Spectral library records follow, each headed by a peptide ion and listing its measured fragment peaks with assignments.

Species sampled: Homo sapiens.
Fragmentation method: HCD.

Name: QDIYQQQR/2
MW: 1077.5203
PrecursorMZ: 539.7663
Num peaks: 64
120.081 9
129.102 7
136.076 50 imm(Y)
147.113 2
154.097 2
158.092 3 y(1)-NH3
167.055 2
171.113 2
175.119 19 y(1)
181.060 9
181.097 2
187.142 2
198.087 13
199.071 3
208.064 3
210.079 2
216.098 6 a(2)
226.082 34 b(2)-H2O
227.066 9 b(2)-NH3
240.097 2
244.092 23 b(2)
244.165 13
249.158 2
257.123 2 internal QQ
284.009 7
286.150 7 y(2)-NH3
292.129 7 internal YQ
294.144 5
303.179 12 y(2)
312.154 12
313.023 6
327.130 2
339.165 12 b(3)-H2O
340.149 6 b(3)-NH3
353.169 5 y(5)-NH3++
357.175 10 b(3)
361.682 6 y(5)++
397.182 2
413.224 2 y(3)-H2O
414.209 8 y(3)-NH3
431.236 41 y(3)
454.973 6
475.219 2
502.230 2 b(4)-H2O
512.367 2
521.757 2
522.249 8
524.260 3
525.240 3
530.762 95 parent-H2O++
530.842 3
542.268 24 y(4)-NH3
549.337 9
559.295 66 y(4)
587.303 2
630.286 2 b(5)-H2O
687.325 5
705.331 9 y(5)-NH3
713.462 3
722.357 100 y(5)
835.441 50 y(6)
931.973 2
950.463 14 y(7)
1097.666 5
Confidence: confident, 99%

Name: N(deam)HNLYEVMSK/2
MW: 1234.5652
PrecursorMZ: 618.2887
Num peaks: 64
110.071 37 imm(H)
120.080 24
129.102 57 y(1)-H2O
130.086 30 y(1)-NH3
136.075 27 imm(Y)
147.112 60 y(1)
156.077 79
164.081 27
175.118 9
199.107 23
201.122 12
207.087 8
215.138 8
216.096 32
216.134 23 y(2)-H2O
225.098 100 a(2)
234.144 89 y(2)
235.081 27 b(2)-H2O
236.066 8 b(2)-NH3
249.157 7
252.108 13 internal HN
253.093 41 b(2)
284.009 6
293.112 10 internal YE
294.178 7
299.170 7
309.156 7
316.776 6
317.105 6
327.166 9
332.101 7
349.124 27 b(3)-H2O
365.184 74 y(3)
367.136 50 b(3)
392.178 10 internal YEV
462.207 27 b(4)-H2O
463.193 7 b(4)-NH3
464.251 36 y(4)
480.218 30 b(4)
520.242 10 internal NLYE
560.772 39 y(9)++
561.271 41 y(9)++ iso1
572.780 8
575.286 8 y(5)-H2O
593.291 27 y(5)
600.769 25
609.283 74 parent-H2O++
658.409 27
754.311 10 b(6)-H2O
755.298 7 b(6)-NH3
756.358 63 y(6)
761.417 28
772.320 26 b(6)
776.382 8
853.388 22 b(7)-H2O
869.441 49 y(7)
870.431 13
871.392 25 b(7)
880.443 8
908.482 23
943.476 11
966.446 10
983.482 99 y(8)
985.458 7
Confidence: confident, 99%